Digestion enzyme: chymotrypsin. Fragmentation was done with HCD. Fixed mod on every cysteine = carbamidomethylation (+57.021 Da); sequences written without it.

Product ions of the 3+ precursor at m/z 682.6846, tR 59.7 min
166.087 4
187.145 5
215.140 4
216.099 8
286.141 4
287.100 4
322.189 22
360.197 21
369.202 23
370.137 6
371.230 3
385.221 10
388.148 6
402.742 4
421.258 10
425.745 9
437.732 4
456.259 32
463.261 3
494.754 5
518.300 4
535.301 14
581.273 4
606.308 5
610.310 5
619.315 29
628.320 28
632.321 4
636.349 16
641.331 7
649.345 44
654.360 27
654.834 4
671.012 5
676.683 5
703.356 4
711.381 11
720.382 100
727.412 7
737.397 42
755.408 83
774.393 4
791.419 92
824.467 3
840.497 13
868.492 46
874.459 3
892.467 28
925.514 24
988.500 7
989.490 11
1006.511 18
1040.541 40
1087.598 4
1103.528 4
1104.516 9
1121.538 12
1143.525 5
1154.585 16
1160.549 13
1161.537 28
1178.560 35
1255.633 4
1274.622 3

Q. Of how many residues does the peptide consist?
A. Peptide length = 19 residues.

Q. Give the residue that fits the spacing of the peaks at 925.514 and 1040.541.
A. Gap 115.027: aspartate (D), residue mass 115.027.

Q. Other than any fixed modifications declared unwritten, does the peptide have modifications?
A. Modifications to report: none.

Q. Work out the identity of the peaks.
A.
166.087	y1+ +F
322.189	y2+ +R
421.258	y3+ +V
535.301	y4+ +N
649.345	y5+ +N
720.382	y6+ +A
791.419	y7+ +A
892.467	y8+ +T
1006.511	y9+ +N
1121.538	y10+ +D
1178.560	y11+ +G
385.221	b3+ +RVE
456.259	b4+ +A
654.360	b6+ +PT
755.408	b7+ +T
868.492	b8+ +L
925.514	b9+ +G
463.261	b9++
1040.541	b10+ +D
1154.585	b11+ +N
1255.633	b12+ +T
628.320	b12++
632.321	y5-NH3+
703.356	y6-NH3+
774.393	y7-NH3+
874.459	y8-H2O+
437.732	y8-H2O++
988.500	y9-H2O+
989.490	y9-NH3+
494.754	y9-H2O++
1103.528	y10-H2O+
1104.516	y10-NH3+
1160.549	y11-H2O+
1161.537	y11-NH3+
581.273	y11-NH3++
1274.622	y12-NH3+
636.349	b6-H2O+
737.397	b7-H2O+
369.202	b7-H2O++
425.745	b8-H2O++
619.315	b12-H2O++
654.834	b13-H2O++
727.412	a7+
840.497	a8+
676.683	precursor-H2O+++
187.145	int. TL-CO
215.140	int. TL
216.099	int. NT
286.141	int. LGD
287.100	int. GDN
388.148	int. GDNT

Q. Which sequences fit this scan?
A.
1. RVEAPTTLGDNTAANNVRF (prob. 99%)

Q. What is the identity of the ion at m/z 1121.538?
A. Peak at m/z 1121.538, assigned y10+: the last 10 residues (DNTAANNVRF), charge 1+.

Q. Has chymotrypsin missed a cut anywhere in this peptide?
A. 1 altogether: after L8.